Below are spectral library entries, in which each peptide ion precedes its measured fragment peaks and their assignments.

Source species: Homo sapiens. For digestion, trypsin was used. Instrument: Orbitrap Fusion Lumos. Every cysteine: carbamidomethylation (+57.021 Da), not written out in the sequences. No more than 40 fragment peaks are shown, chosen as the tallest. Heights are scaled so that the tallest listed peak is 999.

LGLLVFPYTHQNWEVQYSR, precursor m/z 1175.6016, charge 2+
175.119 | 73 <y1>
178.220 | 346
247.634 | 85
284.197 | 619 <b3>
285.195 | 95
369.282 | 134
383.266 | 185 <int. GLLV>
397.281 | 234 <b4>
468.358 | 117
496.348 | 170 <b5>
530.337 | 132
643.410 | 123 <b6>
652.345 | 140 <y5>
673.813 | 104 <y10++>
705.358 | 136
781.373 | 105 <y6>
854.398 | 244 <y13++>
854.902 | 391 <y13++ M+1>
927.937 | 173 <y14++>
928.435 | 326 <y14++ M+1>
1081.502 | 174 <y8>
1082.520 | 114
1209.565 | 178 <y9>
1247.305 | 102
1346.619 | 335 <y10>
1447.668 | 157 <y11>
1610.762 | 133
1707.784 | 999 <y13>
1854.847 | 270 <y14>
1855.866 | 397 <y14 M+1>
1856.829 | 182
Confidence in the match: 99%

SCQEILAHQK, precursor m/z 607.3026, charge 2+
129.102 | 330 <y1-H2O>
130.087 | 50 <y1-NH3>
136.076 | 66
143.081 | 55
147.113 | 93 <y1>
175.119 | 147
178.192 | 53
187.108 | 199
191.084 | 51
215.103 | 77
220.076 | 52 <a2>
226.119 | 56
248.071 | 126 <b2>
258.144 | 51 <y2-NH3>
261.157 | 52
412.231 | 136 <y3>
416.264 | 66
443.249 | 999
475.265 | 58 <y8-NH3++>
483.266 | 103 <y4>
505.169 | 70 <b4>
550.297 | 285
573.268 | 67
596.351 | 109 <y5>
598.804 | 108
642.355 | 278
709.433 | 108 <y6>
755.350 | 58
799.353 | 93
838.477 | 135 <y7>
868.457 | 58
912.421 | 56
949.506 | 98 <y8-NH3>
966.526 | 128 <y8>
969.419 | 51
976.525 | 68
982.458 | 55
983.465 | 207
1040.500 | 109
1084.461 | 67
Confidence in the match: 99%

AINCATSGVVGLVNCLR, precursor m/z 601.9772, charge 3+
157.133 | 138 <a2>
175.118 | 220 <y1>
197.128 | 130
233.164 | 164
242.149 | 129
261.159 | 78
265.118 | 112
272.171 | 524
288.202 | 333 <y2>
293.113 | 157
313.151 | 151
344.197 | 71
417.246 | 195
448.233 | 76 <y3>
530.329 | 271
540.242 | 75
558.252 | 103
562.276 | 569 <y4>
643.337 | 96
644.316 | 152 <y5-NH3>
661.344 | 605 <y5>
671.336 | 166
730.409 | 525
743.380 | 188
757.329 | 89 <b8-H2O>
774.428 | 187 <y6>
775.338 | 107 <b8>
782.404 | 107
799.393 | 96
831.449 | 999 <y7>
874.409 | 154 <b9>
893.471 | 646
912.478 | 81
930.517 | 246 <y8>
943.497 | 192
1030.496 | 83 <b11>
1063.573 | 157
1164.626 | 99
1251.659 | 148
1466.760 | 77
Confidence in the match: 99%